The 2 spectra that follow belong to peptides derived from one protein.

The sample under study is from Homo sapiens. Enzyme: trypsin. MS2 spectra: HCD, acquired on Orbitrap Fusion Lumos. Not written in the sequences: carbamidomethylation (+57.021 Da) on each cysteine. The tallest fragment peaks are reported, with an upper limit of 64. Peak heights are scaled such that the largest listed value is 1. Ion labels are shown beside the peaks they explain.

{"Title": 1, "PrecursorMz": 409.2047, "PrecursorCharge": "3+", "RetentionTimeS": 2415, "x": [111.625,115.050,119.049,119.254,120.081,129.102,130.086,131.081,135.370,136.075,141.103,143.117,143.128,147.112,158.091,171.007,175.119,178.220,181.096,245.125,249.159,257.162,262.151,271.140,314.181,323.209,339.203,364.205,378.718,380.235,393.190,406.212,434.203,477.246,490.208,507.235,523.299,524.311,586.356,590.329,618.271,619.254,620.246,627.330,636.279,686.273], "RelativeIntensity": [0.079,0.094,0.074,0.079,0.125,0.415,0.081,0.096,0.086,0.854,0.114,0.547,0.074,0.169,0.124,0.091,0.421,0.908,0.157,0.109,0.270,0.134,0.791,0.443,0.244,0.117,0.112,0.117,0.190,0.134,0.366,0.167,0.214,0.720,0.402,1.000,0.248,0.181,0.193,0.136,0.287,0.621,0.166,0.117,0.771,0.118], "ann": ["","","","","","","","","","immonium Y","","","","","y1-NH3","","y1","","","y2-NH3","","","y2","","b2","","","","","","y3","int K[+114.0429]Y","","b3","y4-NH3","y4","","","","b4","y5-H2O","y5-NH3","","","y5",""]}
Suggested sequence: AK[+114.0429]YIENMSR 99%

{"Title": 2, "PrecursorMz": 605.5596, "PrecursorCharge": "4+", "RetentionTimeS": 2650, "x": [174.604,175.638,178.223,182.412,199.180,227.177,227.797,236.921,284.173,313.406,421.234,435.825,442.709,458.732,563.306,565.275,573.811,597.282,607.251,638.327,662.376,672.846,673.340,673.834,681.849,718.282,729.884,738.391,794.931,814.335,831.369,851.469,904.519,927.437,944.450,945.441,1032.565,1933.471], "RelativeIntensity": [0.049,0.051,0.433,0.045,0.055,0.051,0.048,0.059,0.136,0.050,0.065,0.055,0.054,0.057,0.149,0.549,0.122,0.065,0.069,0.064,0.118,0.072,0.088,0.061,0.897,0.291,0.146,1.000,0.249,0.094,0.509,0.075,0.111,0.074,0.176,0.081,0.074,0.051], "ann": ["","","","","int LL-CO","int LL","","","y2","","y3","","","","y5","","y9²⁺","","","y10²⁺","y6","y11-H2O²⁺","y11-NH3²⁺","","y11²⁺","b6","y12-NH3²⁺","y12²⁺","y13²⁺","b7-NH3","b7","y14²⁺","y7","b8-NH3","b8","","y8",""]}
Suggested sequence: DKECGQLLISENQK[+114.0429]VAAHHK 99%

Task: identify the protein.
PHD finger protein 6 (PHF6, Q8IWS0).

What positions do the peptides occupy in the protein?
DKECGQLLISENQKVAAHHK (25-44), AKYIENMSR (311-319).

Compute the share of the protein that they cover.
Coverage by residue: 29 of 365 (8%).